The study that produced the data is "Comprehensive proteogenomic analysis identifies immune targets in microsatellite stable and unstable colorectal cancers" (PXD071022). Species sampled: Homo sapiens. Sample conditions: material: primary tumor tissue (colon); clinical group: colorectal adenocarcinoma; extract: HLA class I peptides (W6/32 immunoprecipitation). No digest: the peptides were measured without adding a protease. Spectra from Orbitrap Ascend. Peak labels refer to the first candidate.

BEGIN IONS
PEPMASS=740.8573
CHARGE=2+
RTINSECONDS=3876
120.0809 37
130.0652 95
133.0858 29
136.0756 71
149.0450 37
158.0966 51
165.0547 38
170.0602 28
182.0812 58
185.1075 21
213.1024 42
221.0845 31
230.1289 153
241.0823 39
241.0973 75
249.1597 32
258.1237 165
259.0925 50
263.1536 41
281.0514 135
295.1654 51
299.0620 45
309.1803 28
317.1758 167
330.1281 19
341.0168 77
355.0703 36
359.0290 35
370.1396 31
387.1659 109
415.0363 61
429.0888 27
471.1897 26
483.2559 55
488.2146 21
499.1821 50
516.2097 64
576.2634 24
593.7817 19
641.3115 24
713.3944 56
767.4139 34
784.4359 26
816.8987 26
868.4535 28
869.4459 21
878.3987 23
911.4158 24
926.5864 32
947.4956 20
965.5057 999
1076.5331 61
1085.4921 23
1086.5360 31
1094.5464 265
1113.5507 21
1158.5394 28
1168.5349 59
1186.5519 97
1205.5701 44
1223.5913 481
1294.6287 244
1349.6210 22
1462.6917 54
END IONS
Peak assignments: 136.0756 imm Y, 182.0812 y1, 230.1289 a2, 241.0823 internal-EE-H2O, 258.1237 b2, 259.0925 internal-EE, 295.1654 y2, 330.1281 internal-AEE, 387.1659 b3, 483.2559 y8 2+, 488.2146 a4, 516.2097 b4, 593.7817 b10 2+, 641.3115 b11-H2O 2+, 868.4535 y7, 947.4956 y8-H2O, 965.5057 y8, 1076.5331 y9-H2O, 1085.4921 b9, 1094.5464 y9, 1168.5349 b10-H2O, 1186.5519 b10, 1205.5701 y10-H2O, 1223.5913 y10, 1294.6287 y11
Suggested sequence: WAEEPTNRTTLY
P(correct): 99%
Modifications: none
Molecular formula: C66H97N17O22
Monoisotopic mass: 1479.6994 Da
Precursor error: +0.4 ppm
Intensity explained: 65%
Backbone bonds with an ion: 8 of 11
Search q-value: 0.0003
Source protein: Phosphatase and actin regulator 2 (PHACTR2, O75167)
Precursor neutral mass: 1479.700 Da
Order not shown by the fragments: T6-T9